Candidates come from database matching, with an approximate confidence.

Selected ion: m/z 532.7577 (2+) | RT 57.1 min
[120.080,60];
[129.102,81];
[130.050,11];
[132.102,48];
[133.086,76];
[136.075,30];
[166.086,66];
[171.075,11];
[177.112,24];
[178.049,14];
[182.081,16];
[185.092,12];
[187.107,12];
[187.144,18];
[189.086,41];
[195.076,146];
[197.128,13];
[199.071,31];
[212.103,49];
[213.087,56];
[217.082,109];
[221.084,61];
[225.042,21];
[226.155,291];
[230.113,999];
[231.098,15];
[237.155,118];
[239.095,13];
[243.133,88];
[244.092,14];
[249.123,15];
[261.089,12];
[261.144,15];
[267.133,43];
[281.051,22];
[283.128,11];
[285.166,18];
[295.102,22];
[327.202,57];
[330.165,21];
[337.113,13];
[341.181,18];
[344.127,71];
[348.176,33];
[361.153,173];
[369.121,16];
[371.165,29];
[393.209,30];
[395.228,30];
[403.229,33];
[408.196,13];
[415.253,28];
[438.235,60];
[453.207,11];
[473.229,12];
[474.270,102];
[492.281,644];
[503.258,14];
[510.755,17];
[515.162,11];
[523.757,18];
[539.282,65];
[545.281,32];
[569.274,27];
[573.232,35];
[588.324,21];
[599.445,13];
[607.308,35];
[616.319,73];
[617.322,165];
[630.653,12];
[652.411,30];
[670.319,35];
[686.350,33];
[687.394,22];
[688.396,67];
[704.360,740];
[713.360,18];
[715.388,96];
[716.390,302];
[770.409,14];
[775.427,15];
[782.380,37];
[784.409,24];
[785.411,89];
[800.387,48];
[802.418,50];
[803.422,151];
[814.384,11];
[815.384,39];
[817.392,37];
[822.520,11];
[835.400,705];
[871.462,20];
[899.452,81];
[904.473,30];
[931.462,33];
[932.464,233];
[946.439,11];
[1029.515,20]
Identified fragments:
| m/z | ion |
|---|---|
| 166.086 | y1 +F |
| 267.133 | y2 +T |
| 395.228 | y3 +K |
| 492.281 | y4 +P |
| 607.308 | y5 +D |
| 704.360 | y6 +P |
| 835.400 | y7 +M |
| 230.113 | b2 +TQ |
| 361.153 | b3 +M |
| 573.232 | b5 +PD |
| 249.123 | y2-H2O |
| 474.270 | y4-H2O |
| 686.350 | y6-H2O |
| 817.392 | y7-H2O |
| 946.439 | y8-NH3 |
| 473.229 | y8-H2O^2 |
| 212.103 | b2-H2O |
| 213.087 | b2-NH3 |
| 344.127 | b3-NH3 |
| 226.155 | PK internal |
| 327.202 | PKT internal |
| 341.181 | DPK internal |
| 438.235 | PDPK internal |
| 539.282 | PDPKT internal |
| 120.080 | immonium F |
Interpretation: TQMPDPKTF (very strong)
Elemental formula: C47H73N11O15S | Bonds covered: 7 of 8 | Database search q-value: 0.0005 | Observed mass: 1063.501 Da | Order not shown by the fragments: T1-Q2

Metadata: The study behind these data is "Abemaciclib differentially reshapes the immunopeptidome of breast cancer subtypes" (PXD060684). Source organism: Homo sapiens. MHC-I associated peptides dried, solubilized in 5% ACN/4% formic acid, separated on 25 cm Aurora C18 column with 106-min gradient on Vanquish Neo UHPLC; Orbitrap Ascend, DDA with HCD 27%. The sample: strain: CAMA-1; material: cell line; health: breast adenocarcinoma (HR+); treatment: abemaciclib. A protease was not used on the sample before the peptides were measured. The instrument in this experiment was LTQ FT.